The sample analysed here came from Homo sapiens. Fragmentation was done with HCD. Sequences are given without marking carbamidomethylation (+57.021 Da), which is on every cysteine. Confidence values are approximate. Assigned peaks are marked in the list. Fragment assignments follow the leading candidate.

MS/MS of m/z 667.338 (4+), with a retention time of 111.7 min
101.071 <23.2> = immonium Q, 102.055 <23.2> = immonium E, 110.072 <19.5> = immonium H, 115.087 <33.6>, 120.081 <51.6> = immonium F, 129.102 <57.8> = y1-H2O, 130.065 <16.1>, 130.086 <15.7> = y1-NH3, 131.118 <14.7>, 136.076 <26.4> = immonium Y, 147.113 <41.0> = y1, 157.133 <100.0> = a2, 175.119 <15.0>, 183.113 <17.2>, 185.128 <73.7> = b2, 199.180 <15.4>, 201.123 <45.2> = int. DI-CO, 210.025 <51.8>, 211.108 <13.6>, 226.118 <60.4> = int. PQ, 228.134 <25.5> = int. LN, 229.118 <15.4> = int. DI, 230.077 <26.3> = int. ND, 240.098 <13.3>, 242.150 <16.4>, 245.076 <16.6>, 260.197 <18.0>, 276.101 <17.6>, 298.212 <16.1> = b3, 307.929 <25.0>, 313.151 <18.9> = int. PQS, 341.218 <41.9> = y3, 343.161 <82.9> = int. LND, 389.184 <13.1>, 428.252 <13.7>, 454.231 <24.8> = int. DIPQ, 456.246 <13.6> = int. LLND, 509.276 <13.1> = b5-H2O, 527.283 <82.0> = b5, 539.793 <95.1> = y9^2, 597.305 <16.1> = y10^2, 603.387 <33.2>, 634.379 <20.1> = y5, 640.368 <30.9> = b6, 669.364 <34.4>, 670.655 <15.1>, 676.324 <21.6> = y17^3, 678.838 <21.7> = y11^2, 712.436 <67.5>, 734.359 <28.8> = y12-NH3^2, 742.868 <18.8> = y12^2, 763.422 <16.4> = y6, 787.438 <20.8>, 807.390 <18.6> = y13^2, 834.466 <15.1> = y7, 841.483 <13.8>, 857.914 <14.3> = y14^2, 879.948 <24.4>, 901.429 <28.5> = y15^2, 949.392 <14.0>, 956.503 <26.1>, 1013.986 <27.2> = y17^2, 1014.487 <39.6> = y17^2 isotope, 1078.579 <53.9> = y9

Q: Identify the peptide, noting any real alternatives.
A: ALLNDIPQSTEQYDPFAEHRPPK (prob. 99%)

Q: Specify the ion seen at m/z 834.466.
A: The identity of the m/z 834.466 peak is y7: the last 7 residues (AEHRPPK), charge 1+.

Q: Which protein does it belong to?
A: Splicing factor 3B subunit 1 (SF3B1, O75533), residues 89 to 111.